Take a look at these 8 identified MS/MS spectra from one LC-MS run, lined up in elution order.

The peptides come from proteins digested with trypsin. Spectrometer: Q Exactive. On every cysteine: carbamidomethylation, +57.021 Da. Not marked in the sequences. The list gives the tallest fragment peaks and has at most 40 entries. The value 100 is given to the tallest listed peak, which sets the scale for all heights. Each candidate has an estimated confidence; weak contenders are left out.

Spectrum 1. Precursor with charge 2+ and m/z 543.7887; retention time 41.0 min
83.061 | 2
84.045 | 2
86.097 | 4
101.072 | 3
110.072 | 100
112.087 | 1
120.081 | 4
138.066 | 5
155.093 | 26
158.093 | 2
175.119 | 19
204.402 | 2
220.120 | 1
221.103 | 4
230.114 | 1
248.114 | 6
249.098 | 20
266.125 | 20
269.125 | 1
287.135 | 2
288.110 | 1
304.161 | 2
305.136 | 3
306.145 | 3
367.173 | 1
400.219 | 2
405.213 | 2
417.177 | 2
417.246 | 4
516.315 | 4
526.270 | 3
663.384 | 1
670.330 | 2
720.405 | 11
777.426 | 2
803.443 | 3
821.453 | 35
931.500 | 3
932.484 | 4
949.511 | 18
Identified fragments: imm(H) = 110.072; y7 = 821.453; b2 = 266.125; b2-NH3 = 249.098; y1 = 175.119; y8 = 949.511; y6 = 720.405; b2-H2O = 248.114; imm(L/I) = 86.097; imm(F) = 120.081; y3 = 417.246; y8-NH3 = 932.484; y4 = 516.315; y8-H2O = 931.500; y7-H2O = 803.443; int. TGF = 306.145; imm(Q) = 101.072; y2 = 304.161; y2-NH3 = 287.135; y3-NH3 = 400.219; int. TGFV = 405.213; imm(E-H2O) = 84.045; y1-NH3 = 158.093; b6 = 670.330; y5 = 663.384; imm(R-NH3) = 112.087; int. QT = 230.114; b3 = 367.173
Sequence: HQTGFVIER (0.99)
Calculated monoisotopic mass: 1085.5618 Da
Error: +1.0 ppm
Share of listed intensity explained: 85%

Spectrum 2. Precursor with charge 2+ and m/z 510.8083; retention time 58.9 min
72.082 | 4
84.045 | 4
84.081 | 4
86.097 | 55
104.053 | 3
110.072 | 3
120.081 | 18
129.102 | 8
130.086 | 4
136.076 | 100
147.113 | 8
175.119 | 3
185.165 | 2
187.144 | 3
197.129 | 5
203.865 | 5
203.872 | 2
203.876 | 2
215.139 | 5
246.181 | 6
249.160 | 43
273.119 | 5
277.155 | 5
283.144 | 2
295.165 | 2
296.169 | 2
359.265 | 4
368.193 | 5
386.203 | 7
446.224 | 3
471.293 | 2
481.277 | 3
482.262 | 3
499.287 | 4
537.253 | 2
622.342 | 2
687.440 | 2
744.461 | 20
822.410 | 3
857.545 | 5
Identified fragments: imm(Y) = 136.076; imm(L/I) = 86.097; a2 = 249.160; y7 = 744.461; y1-H2O = 129.102; y1 = 147.113; int. LGNT = 386.203; y2 = 246.181; y8 = 857.545; int. GNT = 273.119; int. TL = 215.139; b2 = 277.155; int. TL-H2O = 197.129; y3 = 359.265; imm(V) = 72.082; imm(K-NH3) = 84.081; y1-NH3 = 130.086; int. TL-CO = 187.144; y6 = 687.440
Sequence: YLGNTLIVK (0.99)
Calculated monoisotopic mass: 1019.6015 Da
Error: +0.5 ppm
Share of listed intensity explained: 79%

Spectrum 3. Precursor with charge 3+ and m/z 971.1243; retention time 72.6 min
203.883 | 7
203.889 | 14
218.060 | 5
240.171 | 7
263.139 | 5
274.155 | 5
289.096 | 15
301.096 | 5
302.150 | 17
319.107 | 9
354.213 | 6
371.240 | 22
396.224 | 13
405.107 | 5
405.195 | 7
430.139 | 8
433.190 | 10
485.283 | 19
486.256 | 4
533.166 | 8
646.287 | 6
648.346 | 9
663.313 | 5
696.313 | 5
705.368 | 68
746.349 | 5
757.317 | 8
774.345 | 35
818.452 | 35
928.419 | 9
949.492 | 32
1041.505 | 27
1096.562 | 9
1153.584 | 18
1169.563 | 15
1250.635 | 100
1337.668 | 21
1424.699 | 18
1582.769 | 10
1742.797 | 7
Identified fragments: y11 = 1250.635; y6 = 705.368; y7 = 818.452; b6 = 774.345; y8 = 949.492; b9 = 1041.505; y3 = 371.240; y12 = 1337.668; y4 = 485.283; y10 = 1153.584; y13 = 1424.699; int. PGF = 302.150; b10 = 1169.563; int. CQ = 289.096; int. QPGI = 396.224; y15 = 1582.769; int. PGFM = 433.190; y5 = 648.346; y9 = 1096.562; b8 = 928.419; int. CGT = 319.107; b6-NH3 = 757.317; int. DECQ = 533.166; y16 = 1742.797; y3-NH3 = 354.213; b5 = 646.287; a6 = 746.349; int. DEC = 405.107; int. CG = 218.060; int. CGT-H2O = 301.096; b4 = 486.256
Sequence: KIDECQPGIQCGTSSPGFMIGYNPVR (0.99)
Calculated monoisotopic mass: 2910.3463 Da
Error: +1.6 ppm
Share of listed intensity explained: 90%

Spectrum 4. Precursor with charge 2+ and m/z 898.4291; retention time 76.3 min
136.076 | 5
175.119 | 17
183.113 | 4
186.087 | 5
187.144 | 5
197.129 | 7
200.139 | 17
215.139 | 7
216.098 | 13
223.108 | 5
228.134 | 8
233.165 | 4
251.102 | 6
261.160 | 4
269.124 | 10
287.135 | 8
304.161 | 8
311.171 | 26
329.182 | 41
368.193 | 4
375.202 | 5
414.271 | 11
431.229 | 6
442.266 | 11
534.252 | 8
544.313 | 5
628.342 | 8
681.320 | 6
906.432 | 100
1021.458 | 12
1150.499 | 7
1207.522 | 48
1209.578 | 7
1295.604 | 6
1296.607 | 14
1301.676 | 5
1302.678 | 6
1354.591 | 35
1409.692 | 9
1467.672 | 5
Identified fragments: y7 = 906.432; y10 = 1207.522; b3 = 329.182; y11 = 1354.591; b3-H2O = 311.171; y1 = 175.119; int. NL-CO = 200.139; int. TN = 216.098; y8 = 1021.458; a4 = 414.271; b4 = 442.266; b6-H2O = 628.342; y2-NH3 = 287.135; int. NL = 228.134; y2 = 304.161; y4 = 534.252; b2 = 215.139; b2-H2O = 197.129; y9 = 1150.499; y5 = 681.320; int. NLF = 375.202; a2 = 187.144; y12 = 1467.672; int. LF = 261.160; int. LF-CO = 233.165
Sequence: LTNLFGEDPQFTEER (0.99)
Calculated monoisotopic mass: 1794.8424 Da
Error: +0.7 ppm
Share of listed intensity explained: 81%

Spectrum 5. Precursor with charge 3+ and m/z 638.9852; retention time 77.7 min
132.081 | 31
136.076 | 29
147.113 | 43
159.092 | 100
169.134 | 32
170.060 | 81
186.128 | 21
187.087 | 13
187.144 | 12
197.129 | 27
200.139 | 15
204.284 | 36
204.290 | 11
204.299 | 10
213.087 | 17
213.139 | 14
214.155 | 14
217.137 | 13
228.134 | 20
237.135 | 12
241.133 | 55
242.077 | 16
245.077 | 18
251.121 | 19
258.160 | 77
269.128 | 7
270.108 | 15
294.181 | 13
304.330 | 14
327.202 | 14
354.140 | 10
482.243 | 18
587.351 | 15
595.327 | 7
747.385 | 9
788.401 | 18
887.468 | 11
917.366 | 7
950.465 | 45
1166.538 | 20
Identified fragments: imm(W) = 159.092; a2 = 258.160; y8 = 950.465; y1 = 147.113; y10 = 1166.538; y4 = 482.243; int. VQV = 327.202; y2 = 294.181; int. HTD = 354.140; y5 = 595.327
Sequence: WVQVVHTDPEELGMFK (0.90)
Calculated monoisotopic mass: 1913.9346 Da
Error: -0.4 ppm
Share of listed intensity explained: 36%

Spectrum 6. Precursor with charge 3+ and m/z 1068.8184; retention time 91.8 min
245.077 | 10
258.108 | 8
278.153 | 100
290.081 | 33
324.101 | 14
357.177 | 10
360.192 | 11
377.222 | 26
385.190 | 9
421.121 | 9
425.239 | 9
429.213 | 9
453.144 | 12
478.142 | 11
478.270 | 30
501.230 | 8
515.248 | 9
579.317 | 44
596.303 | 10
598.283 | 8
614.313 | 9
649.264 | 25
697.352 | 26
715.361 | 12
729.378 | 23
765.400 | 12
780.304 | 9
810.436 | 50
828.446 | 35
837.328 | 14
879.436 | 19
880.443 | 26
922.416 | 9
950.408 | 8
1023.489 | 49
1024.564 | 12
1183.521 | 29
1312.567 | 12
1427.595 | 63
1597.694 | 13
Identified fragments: y2 = 278.153; y13 = 1427.595; b8-H2O = 810.436; y10 = 1023.489; y5 = 579.317; b8 = 828.446; int. CE = 290.081; y4 = 478.270; y11 = 1183.521; y3 = 377.222; int. PVYCE = 649.264; b7 = 729.378; y8 = 879.436; int. YC = 324.101; y15 = 1597.694; int. YCE = 453.144; b10 = 1024.564; y12 = 1312.567; y6 = 765.400; y3-NH3 = 360.192; int. CEMG = 478.142; int. QEV = 357.177; int. DE = 245.077; int. CEM = 421.121; int. EVPV = 425.239; int. PVYCEM = 780.304; int. QE = 258.108
Sequence: LTLGSQEVPVYCEMGIDECGSGGWTTVMK (0.99)
Calculated monoisotopic mass: 3203.4283 Da
Error: +1.6 ppm
Share of listed intensity explained: 81%

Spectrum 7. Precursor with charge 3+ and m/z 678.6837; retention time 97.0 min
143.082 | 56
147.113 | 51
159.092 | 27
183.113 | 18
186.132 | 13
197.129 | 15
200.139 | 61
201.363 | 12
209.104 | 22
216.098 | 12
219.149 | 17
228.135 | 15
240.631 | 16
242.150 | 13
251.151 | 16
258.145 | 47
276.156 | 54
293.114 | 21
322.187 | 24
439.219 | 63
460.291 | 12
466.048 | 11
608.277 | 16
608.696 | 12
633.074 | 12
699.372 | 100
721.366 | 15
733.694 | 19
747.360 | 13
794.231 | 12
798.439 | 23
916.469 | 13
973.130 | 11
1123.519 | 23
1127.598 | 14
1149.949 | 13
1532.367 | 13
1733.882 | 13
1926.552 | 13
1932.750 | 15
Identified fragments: y5 = 699.372; y3 = 439.219; b2 = 143.082; y2 = 276.156; y1 = 147.113; y2-H2O = 258.145; imm(W) = 159.092; int. AHL = 322.187; y6 = 798.439; b10 = 1123.519; int. AH = 209.104; int. YE = 293.114; b6 = 608.277; int. HL = 251.151; b7 = 721.366; y9 = 1127.598
Sequence: AAEQAHLWSELVFLYEK (0.99)
Calculated monoisotopic mass: 2033.0258 Da
Error: +1.7 ppm
Share of listed intensity explained: 60%

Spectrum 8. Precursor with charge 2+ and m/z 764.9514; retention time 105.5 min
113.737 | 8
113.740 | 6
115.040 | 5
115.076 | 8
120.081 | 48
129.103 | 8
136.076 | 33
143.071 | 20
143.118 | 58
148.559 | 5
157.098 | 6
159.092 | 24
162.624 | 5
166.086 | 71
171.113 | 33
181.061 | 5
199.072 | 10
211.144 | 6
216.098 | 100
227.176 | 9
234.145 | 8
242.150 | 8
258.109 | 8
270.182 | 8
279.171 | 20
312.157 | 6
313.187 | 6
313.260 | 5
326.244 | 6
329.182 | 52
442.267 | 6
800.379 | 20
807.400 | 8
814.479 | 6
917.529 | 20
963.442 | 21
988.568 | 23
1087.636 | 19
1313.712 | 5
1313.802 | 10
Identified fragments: b2 = 216.098; b3 = 329.182; y9 = 988.568; y8 = 917.529; y10 = 1087.636; b2-NH3 = 199.072; y12 = 1313.802; y1-H2O = 129.103; y2 = 234.145; b4 = 442.267; int. LLV = 326.244; b3-NH3 = 312.157
Sequence: SQLLVASLQELLSK (0.90)
Calculated monoisotopic mass: 1527.8872 Da
Error: +0.7 ppm
Share of listed intensity explained: 36%